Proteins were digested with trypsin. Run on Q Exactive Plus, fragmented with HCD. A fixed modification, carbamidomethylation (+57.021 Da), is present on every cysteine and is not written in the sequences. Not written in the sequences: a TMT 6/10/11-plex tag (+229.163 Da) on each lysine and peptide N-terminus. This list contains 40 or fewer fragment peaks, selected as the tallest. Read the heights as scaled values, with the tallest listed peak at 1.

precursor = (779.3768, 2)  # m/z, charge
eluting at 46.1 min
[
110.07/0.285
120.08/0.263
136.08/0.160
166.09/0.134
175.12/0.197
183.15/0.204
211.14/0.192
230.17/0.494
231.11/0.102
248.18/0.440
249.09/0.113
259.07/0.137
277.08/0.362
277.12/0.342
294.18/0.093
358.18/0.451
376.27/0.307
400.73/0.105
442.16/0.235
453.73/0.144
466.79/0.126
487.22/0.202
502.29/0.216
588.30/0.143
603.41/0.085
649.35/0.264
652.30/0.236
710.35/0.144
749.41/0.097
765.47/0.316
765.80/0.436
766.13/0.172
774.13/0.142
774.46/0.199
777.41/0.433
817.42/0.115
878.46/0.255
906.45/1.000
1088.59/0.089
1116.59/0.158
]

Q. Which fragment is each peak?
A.
* 166.09 = y1
* 442.16 = y3
* 652.30 = y5
* 502.29 = b3
* 649.35 = b4
* 777.41 = b5
* 906.45 = b6
* 1116.59 = b8
* 277.12 = y2-H2O
* 588.30 = y5-CH4SO
* 749.41 = a5
* 878.46 = a6
* 1088.59 = a8
* 358.18 = internal PLM(ox)
* 487.22 = internal EPLM(ox)
* 120.08 = imm(F)
* 230.17 = intact tag

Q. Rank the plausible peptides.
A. GSQFQEPLM(ox)EF
Estimated confidence: firm

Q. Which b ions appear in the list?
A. b3, b4, b5, b6 and b8.

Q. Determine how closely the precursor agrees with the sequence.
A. Referenced to the computed m/z of 779.3765, the error is +0.4 ppm.

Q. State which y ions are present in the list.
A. y1, y3 and y5.

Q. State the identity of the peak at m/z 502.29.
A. Ion: b3. m/z: 502.29. Corresponds to the first 3 residues (GSQ), charge 1+.